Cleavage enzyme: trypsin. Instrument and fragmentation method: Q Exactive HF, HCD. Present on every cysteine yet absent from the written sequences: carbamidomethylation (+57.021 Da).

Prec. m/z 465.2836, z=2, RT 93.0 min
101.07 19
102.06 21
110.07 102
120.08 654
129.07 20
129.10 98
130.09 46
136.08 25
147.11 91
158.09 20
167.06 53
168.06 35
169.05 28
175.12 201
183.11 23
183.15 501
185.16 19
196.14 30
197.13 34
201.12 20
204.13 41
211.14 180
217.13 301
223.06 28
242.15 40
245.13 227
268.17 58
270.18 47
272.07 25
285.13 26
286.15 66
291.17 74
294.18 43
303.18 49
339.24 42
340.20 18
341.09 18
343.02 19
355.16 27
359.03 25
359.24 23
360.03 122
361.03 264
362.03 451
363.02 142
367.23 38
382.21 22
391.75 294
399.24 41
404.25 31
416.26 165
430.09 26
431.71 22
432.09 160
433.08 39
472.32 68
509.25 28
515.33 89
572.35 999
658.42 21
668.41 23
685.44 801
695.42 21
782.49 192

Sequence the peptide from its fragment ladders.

The neutral mass calculated from the precursor m/z 465.2836 and charge 2+ is 928.553 Da.

With water plus a proton (19.018) as the starting point, the y ladder from the C-terminus reads:
y1 175.12: +156.10 = R
y2 303.18: +128.06 = Q
y3 416.26: +113.08 = L/I
y4 515.33: +99.07 = V
y5 572.35: +57.02 = G
y6 685.44: +113.09 = L/I
y7 782.49: +97.05 = P
MH+ exceeds the last y ion by 147.07, corresponding to F

Answer: the peptide is FPLGVLQR, with calculated mass 928.549 Da. The masses do not tell L from I, so that choice is not read from the ladders.

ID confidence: high
Fragment matches: 101.07 imm. Q; 120.08 imm. F; 158.09 y1-NH3; 175.12 y1; 183.15 int. PL-CO; 211.14 int. PL; 217.13 a2; 242.15 int. LQ; 245.13 b2; 268.17 int. PLG; 270.18 int. LGV; 286.15 y2-NH3; 303.18 y2; 340.20 b3-H2O; 367.23 int. PLGV; 391.75 y7^2+; 399.24 y3-NH3; 416.26 y3; 515.33 y4; 572.35 y5; 668.41 y6-NH3; 685.44 y6; 782.49 y7